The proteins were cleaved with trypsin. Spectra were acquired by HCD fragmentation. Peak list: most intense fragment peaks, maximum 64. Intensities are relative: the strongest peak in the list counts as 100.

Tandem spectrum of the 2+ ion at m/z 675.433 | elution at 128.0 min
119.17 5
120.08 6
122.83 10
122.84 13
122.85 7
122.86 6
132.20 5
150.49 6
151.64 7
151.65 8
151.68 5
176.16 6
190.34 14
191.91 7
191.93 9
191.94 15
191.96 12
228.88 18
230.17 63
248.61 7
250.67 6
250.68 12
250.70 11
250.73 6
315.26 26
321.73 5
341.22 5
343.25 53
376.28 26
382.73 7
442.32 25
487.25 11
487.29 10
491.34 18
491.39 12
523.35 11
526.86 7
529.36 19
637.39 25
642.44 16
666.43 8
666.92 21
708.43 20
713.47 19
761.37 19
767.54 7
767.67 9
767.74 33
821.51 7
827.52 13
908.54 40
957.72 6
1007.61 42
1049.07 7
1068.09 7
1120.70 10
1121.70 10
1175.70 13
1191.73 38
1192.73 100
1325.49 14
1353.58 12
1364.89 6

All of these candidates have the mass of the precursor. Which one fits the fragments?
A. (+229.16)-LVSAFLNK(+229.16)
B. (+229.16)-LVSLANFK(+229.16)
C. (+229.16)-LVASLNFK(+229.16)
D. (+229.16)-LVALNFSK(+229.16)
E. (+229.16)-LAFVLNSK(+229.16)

B, (+229.16)-LVSLANFK(+229.16).

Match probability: 99%
Annotated peaks: y1 376.28, y2 523.35, y3 637.39, y4 708.43, y5 821.51, y6 908.54, y7 1007.61, b1 343.25, b2 442.32, b3 529.36, b4 642.44, b5 713.47, b6 827.52, a1 315.26, precursor-H2O++ 666.43, precursor-NH3++ 666.92, imm. F 120.08, tag ion 230.17